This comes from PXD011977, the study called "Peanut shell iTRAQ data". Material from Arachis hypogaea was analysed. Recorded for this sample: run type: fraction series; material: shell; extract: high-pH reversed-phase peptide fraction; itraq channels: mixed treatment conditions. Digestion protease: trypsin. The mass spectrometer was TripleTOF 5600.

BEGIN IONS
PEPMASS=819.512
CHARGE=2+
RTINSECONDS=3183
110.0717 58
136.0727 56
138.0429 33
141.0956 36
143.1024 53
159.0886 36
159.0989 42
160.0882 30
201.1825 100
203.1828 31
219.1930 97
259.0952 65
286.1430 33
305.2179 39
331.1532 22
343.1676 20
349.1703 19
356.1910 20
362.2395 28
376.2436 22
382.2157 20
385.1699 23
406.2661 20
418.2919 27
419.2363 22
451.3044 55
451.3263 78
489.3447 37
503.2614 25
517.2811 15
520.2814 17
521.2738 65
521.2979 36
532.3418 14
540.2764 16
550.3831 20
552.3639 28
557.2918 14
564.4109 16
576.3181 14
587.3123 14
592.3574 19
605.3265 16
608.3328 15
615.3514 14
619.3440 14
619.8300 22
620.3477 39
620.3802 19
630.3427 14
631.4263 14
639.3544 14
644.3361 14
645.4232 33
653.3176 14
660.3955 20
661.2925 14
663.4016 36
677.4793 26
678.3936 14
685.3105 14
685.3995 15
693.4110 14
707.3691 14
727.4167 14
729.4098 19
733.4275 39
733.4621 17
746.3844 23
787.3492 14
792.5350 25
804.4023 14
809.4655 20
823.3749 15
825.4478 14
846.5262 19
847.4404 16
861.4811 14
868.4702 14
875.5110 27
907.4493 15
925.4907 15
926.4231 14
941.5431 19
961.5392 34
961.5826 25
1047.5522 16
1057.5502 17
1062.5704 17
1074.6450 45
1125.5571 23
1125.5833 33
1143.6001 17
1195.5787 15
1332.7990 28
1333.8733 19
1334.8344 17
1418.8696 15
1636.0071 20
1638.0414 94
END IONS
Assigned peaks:
* 451.3263 = y1 +K(itraq8)
* 564.4109 = y2 +L
* 677.4793 = y3 +L
* 406.2661 = b1 +(itraq8)-T
* 620.3477 = b3 +DV
* 733.4275 = b4 +L
* 846.5262 = b5 +L
* 961.5392 = b6 +D
* 1074.6450 = b7 +L
* 550.3831 = y7-H2O²⁺
* 592.3574 = a3
* 1638.0414 = p
Putative peptide: (itraq8)-TDVLLDLLK(itraq8) [fairly confident]
Monoisotopic mass: 1637.0225 Da
Backbone bonds with an ion: 7 of 8
Observed mass: 1637.009 Da
Residues the ladder does not order: D2-V3